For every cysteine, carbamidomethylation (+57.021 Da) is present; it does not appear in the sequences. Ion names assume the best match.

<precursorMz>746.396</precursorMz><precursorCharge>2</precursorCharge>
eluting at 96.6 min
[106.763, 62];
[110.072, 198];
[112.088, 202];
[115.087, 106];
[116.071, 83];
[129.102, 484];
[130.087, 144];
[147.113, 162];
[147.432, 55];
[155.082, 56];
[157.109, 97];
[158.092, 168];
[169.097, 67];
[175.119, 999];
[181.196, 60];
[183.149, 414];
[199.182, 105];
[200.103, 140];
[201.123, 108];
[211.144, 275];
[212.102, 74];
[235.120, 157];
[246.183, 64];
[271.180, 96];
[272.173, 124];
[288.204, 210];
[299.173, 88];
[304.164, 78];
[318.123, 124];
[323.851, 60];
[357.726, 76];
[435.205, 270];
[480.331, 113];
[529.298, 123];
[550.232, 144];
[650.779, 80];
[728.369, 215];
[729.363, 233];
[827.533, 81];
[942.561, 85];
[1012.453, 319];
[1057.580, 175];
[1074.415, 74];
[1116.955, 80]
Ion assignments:
immonium H 110.07
immonium R-17 112.09
y1-18 157.11
y1-17 158.09
y1 175.12
a2 183.15
b2 211.14
int. PH 235.12
y2 304.16
b6^2 357.73
y3 435.21
b4 480.33
b9^2 529.30
y4 550.23
b7 827.53
b8 942.56
y8 1012.45
b9 1057.58
Matches:
1. PLLRPHLDDMER (confident)
Modifications: none; Share of listed intensity explained: 56%; Bond coverage: 8 of 11; From protein: Dynein gamma chain, flagellar outer arm (ODA2, Q39575); Residues: 721-732; Taxon: Chlamydomonas reinhardtii; Residues whose order the peaks leave open: P1-L2, L3-R4, P5-H6

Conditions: The sample was prepared from Chlamydomonas reinhardtii. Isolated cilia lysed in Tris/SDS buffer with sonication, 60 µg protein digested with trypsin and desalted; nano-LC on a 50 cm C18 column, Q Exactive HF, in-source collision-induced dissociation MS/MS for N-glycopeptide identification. Experimental condition: strain: M32; genotype: wild type; material: isolated cilia. The peptides result from digestion with trypsin. Fragmentation: HCD; instrument: Q Exactive HF.